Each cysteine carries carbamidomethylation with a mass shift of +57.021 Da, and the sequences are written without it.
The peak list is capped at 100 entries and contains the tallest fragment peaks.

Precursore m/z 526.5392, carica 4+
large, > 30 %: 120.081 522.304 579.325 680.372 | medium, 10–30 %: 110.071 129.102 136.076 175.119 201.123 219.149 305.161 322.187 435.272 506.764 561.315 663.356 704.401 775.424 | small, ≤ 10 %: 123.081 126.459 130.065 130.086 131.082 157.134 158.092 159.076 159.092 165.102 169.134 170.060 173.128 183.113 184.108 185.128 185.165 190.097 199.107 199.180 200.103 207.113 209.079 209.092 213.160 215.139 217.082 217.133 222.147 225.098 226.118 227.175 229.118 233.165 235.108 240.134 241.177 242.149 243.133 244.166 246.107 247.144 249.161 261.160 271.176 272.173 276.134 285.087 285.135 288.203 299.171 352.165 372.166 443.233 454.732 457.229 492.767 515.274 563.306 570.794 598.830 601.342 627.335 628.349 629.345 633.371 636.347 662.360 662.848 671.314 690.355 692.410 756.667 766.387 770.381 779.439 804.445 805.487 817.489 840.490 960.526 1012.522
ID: NKDALSHFVIAGAVTGSLFR
Confidence: strong, 95%
Modified residues: none
Chemical formula: C95H151N27O27
Precursor mass error: +0.2 ppm
Cleavages seen: 13 of 19
Protein: Complex I assembly factor TIMMDC1, mitochondrial (TIMMDC1, Q9NPL8)
Order not fixed by the main ion series: N1-H7
Peaks accounted for:
- 680.372: y6
- 579.325: y5
- 120.081: immonium F
- 522.304: y4
- 175.119: y1
- 201.123: int LS
- 322.187: y2
- 110.071: immonium H
- 506.764: b9 2+
- 435.272: y3
- 219.149: int FV-CO
- 561.315: y5-H2O
- 627.335: b12 2+
- 247.144: int FV
- 457.229: b8 2+
- 173.128: int LS-CO
- 159.076: int TG
- 158.092: y1-NH3
- 662.360: y6-H2O
- 1012.522: b9
- 226.118: b2-NH3
- 157.134: int AL-CO
- 233.165: int LF-CO
- 183.113: int LS-H2O
- 185.128: int AL
- 213.160: int VI
- 185.165: int VI-CO
- 242.149: int IAG
- 662.848: b13 2+
- 131.082: int TG-CO
- 563.306: b10 2+
- 225.098: int SH
- 299.171: int AGAV
- 779.439: y7
- 766.387: b7
- 598.830: b11 2+
- 261.160: int LF
- 372.166: int SHF
- 960.526: y10-H2O
- 285.135: int HF
- 246.107: int TGS
- 200.103: int AGA

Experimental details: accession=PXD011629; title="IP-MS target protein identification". Conditions of this sample: material: SDS-PAGE gel band of immunoprecipitate; treatment: immunoprecipitation with monoclonal antibody; extract: antibody pull-down, in-gel digest. Protein digestion was performed with trypsin. Ions fragmented via HCD.